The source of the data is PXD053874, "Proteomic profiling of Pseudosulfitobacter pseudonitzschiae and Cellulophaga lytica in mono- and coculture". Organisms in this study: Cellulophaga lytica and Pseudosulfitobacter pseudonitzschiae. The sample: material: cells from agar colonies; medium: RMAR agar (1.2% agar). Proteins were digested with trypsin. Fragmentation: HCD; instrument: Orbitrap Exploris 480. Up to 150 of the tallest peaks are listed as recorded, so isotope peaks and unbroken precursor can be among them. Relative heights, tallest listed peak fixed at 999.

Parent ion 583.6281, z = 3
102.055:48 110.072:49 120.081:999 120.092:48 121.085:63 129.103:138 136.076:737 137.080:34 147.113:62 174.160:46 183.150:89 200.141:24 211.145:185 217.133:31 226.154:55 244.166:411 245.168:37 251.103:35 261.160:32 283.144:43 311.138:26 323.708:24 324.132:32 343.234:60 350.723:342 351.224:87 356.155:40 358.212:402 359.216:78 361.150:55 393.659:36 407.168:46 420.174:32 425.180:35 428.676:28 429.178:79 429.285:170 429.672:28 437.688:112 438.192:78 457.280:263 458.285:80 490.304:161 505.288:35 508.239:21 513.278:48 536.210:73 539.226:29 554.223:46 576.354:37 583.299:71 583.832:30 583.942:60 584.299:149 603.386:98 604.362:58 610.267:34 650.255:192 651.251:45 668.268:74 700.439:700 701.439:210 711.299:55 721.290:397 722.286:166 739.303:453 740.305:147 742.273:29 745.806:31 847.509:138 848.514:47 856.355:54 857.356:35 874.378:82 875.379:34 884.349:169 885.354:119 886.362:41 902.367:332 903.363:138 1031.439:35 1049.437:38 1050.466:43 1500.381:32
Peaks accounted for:
mz,ion
147.113,y1
244.166,y2
343.234,y3
490.304,y4
603.386,y5
700.439,y6
350.723,y6 2+
847.509,y7
425.180,b4
554.223,b5
668.268,b6
739.303,b7
902.367,b8
1049.437,b9
129.103,y1-H2O
226.154,y2-H2O
407.168,b4-H2O
536.210,b5-H2O
650.255,b6-H2O
721.290,b7-H2O
361.150,b7-H2O 2+
884.349,b8-H2O
102.055,a1
183.150,internal PL-CO
211.145,internal PL
261.160,internal LF
283.144,internal YF-CO
311.138,internal YF
324.132,internal GHE
358.212,internal FPL
457.280,internal PLFV
110.072,H immonium
120.081,F immonium
136.076,Y immonium
121.085,F immonium iso1
137.080,Y immonium iso1
245.168,y2 iso1
351.224,y6 2+ iso1
359.216,internal FPL iso1
458.285,internal PLFV iso1
701.439,y6 iso1
740.305,b7 iso1
848.514,y7 iso1
885.354,b8-H2O iso1
886.362,b8-H2O iso2
903.363,b8 iso1
ID: ETGHENAYFPLFVPK
Match confidence: 0.99
Runners-up: -
Modifications: none
Elemental formula: C83H117N19O23
Calculated monoisotopic mass: 1747.8570 Da
Precursor mass error: +3.1 ppm
Backbone bonds with an ion: 11 of 14
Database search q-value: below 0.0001
Protein match: Proline--tRNA ligase (proS, F0RGD6)
Protein positions: 58-72
Protein's organism: Cellulophaga lytica
Neutral mass: 1747.862 Da
Order not shown by the fragments: E1-H4